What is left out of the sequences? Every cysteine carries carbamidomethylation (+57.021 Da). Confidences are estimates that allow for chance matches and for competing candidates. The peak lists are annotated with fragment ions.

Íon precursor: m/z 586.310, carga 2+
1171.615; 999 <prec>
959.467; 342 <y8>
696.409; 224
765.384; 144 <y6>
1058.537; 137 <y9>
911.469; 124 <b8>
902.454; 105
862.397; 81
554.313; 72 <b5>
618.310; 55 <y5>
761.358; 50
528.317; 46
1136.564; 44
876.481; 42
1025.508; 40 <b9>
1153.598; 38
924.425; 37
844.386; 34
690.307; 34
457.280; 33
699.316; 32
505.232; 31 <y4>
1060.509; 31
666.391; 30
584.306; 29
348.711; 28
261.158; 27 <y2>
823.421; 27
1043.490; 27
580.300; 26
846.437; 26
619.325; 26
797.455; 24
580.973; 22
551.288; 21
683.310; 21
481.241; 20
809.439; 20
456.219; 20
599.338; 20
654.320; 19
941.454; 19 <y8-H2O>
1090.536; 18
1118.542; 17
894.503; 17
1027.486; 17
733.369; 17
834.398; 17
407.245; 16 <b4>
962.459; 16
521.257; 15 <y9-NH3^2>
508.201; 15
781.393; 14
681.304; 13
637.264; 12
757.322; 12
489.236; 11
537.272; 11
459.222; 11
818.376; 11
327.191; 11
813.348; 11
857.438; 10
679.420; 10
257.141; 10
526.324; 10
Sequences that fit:
- LVGHFIEDNK: confident, 99%
Modified residues: none
Elemental formula: C53H82N14O16
Theoretical neutral mass: 1170.6033 Da
Bond coverage: 7 of 9
Measured neutral mass: 1170.605 Da
Stretches of unproven order: G3-H4, E7-D8
Likely co-fragmented peptide: DYKPEGATPTPAAPAAAK/3 at m/z 585.97, with y5 = 457.280 | y6 = 528.317 | y8 = 696.409 | b7 = 761.358 | y9 = 797.455 | b8 = 862.397 | b10 = 1060.509

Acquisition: The sample was taken from Phytophthora nicotianae. The enzyme used for digestion was trypsin. The spectra were recorded on timsTOF Pro.